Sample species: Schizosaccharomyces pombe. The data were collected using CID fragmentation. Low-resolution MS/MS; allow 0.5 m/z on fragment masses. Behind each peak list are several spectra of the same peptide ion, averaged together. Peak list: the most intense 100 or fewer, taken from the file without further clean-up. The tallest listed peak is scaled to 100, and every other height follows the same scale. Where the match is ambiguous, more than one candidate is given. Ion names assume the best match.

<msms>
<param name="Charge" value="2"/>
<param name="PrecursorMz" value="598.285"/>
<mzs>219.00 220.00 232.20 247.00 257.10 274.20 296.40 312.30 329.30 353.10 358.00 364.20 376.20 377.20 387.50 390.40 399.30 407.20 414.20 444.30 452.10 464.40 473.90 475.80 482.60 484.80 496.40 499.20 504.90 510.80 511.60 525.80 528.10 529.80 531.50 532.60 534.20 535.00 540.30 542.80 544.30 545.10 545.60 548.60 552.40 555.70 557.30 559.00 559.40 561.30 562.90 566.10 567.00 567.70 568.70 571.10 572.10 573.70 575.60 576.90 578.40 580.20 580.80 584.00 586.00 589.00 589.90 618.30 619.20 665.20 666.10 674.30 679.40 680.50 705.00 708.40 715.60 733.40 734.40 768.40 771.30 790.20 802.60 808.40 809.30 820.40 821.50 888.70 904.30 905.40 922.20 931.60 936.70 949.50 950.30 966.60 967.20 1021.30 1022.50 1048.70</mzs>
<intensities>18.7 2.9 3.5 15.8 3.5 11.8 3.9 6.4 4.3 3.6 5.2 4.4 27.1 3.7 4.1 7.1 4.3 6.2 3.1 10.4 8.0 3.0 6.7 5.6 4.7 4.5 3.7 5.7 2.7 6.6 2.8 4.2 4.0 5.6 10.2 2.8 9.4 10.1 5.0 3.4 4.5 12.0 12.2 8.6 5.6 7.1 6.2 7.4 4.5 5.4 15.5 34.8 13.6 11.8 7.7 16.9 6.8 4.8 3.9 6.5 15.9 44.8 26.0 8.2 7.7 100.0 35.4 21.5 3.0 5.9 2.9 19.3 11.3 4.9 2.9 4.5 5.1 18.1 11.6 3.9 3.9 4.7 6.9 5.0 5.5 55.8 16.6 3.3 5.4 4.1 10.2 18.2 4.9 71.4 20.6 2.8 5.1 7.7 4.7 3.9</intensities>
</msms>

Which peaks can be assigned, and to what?
y(2) +VR	274.20
y(4) +GI	444.30
y(6) +SS	618.30
y(7) +D	733.40
y(8) +S	820.40
y(9) +E	949.50
b(2) +M(ox)V	247.00
b(3) +E	376.20
b(6) +SDS	665.20
b(8) +SG	809.30
b(9)-H2O	904.30
a(2)	219.00
parent-H2O^2+	589.00
b(3) 13C	377.20
y(6) 13C	619.20
b(6) 13C	666.10
y(8) 13C	821.50

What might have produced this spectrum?
- M(ox)VESDSSGIVR [99%]

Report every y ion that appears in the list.
y2, y4, y6, y7, y8 and y9.